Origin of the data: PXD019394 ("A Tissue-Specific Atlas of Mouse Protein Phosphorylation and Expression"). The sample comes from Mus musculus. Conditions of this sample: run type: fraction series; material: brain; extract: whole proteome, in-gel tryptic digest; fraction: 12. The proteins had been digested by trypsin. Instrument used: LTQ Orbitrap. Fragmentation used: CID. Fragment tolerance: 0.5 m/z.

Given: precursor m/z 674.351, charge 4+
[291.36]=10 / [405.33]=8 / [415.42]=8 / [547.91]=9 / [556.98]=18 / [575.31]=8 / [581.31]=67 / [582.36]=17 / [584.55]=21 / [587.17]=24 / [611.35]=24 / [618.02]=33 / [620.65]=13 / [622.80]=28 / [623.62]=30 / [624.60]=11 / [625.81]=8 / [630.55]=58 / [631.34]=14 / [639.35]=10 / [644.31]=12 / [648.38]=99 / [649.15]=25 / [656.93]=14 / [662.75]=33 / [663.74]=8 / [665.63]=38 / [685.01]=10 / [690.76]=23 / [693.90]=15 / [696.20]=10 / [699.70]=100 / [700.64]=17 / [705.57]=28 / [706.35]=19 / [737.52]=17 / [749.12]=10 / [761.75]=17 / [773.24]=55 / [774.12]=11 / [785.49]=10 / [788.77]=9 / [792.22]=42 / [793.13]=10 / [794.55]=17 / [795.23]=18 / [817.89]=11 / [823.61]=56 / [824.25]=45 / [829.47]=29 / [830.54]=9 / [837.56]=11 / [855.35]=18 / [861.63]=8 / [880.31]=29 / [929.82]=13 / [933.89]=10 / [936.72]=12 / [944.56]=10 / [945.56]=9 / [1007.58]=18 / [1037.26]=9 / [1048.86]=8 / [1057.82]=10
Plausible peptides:
#1 LLSHC(cam)LLVTLASHHPADFTPAVHAS - 99%
PTMs: carbamidomethylation on C5 | Elemental formula: C121H188N34O34S | Theoretical neutral mass: 2693.3748 Da | Matched intensity: 32% | Bonds covered: 11 of 24 | Observed mass: 2693.375 Da | Cleavage: one end was not made by the enzyme | Residues the ladder does not order: S3-C5, T9-L10, P15-A16, F18-T19, P20-S25
Fragment ions: y6++ (291.36), y8++ (415.42), y11++ (556.98), y6 (581.31), y6 13C (582.36), b5 (611.35), y13++ (693.90), y14++ (737.52), y15++ (773.24), b14++ (792.22), y23+++ (823.61), y8 or y16++ (829.47), b7 (837.56), y17++ (880.31), y18++ (929.82), b8 (936.72), y9 (944.56), b19++ (1057.82)